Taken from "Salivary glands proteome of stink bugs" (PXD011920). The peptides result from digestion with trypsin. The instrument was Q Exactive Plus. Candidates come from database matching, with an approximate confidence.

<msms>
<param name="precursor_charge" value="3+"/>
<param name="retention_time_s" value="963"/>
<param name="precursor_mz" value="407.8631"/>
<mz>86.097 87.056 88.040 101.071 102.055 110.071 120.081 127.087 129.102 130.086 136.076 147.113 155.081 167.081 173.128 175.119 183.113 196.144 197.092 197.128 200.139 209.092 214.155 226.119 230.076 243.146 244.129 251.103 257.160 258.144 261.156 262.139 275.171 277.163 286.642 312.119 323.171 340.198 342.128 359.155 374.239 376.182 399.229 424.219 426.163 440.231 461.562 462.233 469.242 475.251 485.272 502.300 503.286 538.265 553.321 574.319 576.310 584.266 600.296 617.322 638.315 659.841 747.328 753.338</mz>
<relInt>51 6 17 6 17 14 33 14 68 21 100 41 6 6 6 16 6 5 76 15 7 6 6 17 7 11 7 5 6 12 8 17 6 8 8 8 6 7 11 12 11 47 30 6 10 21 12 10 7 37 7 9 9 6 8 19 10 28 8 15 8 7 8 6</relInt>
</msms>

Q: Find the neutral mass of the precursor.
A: Result 1220.567 Da; calc: (m/z − 1.00728) × 3.

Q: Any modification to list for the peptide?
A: No, none to report.

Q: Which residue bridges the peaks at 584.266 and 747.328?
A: The spacing comes out at 163.062. That corresponds to tyrosine (Y), residue mass 163.063.

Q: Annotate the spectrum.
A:
147.113  y1
262.139  y2
376.182  y3
475.251  y4
638.315  y5
753.338  y6
243.146  b2
340.198  b3
469.242  b4
584.266  b5
747.328  b6
129.102  y1-H2O
130.086  y1-NH3
244.129  y2-H2O
359.155  y3-NH3
226.119  b2-NH3
323.171  b3-NH3
342.128  internal PED
87.056  imm N
88.040  imm D
102.055  imm E
136.076  imm Y

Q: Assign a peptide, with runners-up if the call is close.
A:
- KNPEDYVNDK - 99%

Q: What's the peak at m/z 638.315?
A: Ion: y5. m/z: 638.315. Corresponds to the last 5 residues (YVNDK), charge 1+.

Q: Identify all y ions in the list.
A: y1, y2, y3, y4, y5 and y6.